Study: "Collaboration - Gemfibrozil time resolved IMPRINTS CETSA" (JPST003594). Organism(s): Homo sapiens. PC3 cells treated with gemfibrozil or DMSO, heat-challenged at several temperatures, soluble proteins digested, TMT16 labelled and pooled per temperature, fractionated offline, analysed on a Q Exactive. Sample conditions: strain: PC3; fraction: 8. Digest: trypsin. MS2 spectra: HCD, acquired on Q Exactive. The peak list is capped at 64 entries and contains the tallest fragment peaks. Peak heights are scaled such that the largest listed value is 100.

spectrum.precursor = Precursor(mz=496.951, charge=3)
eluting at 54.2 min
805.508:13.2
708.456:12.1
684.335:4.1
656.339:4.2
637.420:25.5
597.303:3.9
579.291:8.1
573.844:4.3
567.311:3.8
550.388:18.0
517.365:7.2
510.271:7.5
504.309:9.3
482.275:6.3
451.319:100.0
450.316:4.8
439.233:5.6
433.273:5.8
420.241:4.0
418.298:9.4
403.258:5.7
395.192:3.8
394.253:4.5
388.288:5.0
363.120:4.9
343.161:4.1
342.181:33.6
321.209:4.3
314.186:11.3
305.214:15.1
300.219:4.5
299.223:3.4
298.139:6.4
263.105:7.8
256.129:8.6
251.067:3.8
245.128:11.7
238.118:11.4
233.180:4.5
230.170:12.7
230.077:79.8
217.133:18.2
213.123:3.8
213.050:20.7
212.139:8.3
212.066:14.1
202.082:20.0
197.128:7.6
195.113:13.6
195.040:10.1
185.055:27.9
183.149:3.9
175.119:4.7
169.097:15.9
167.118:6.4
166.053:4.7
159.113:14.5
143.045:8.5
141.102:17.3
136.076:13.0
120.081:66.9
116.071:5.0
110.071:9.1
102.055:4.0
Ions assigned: 120.081: imm(F) | 141.102: internal PA-CO | 167.118: internal PP-CO | 169.097: internal PA | 195.113: internal PP | 202.082: a(2) | 212.066: b(2)-H2O | 213.050: b(2)-NH3 | 217.133: internal PF-CO | 230.077: b(2) | 238.118: internal PAS-H2O | 245.128: internal PF | 256.129: internal PAS | 305.214: tag ion | 342.181: internal PPF | 343.161: b(3) | 394.253: y(5)-H2O²⁺ | 403.258: y(5)²⁺ | 439.233: internal PPFP | 451.319: y(1) | 510.271: internal PPFPA | 550.388: y(2) | 573.844: y(8)²⁺ | 597.303: internal PPFPAS | 637.420: y(3) | 656.339: a(6) | 684.335: b(6) | 708.456: y(4) | 805.508: y(5)
Top candidate: DNLPPFPASVK(tmtpro) - firm, 99%
Bonds covered: 7 of 10 | Species: Homo sapiens | Order not fixed by the main ion series: D1-N2, P4-F6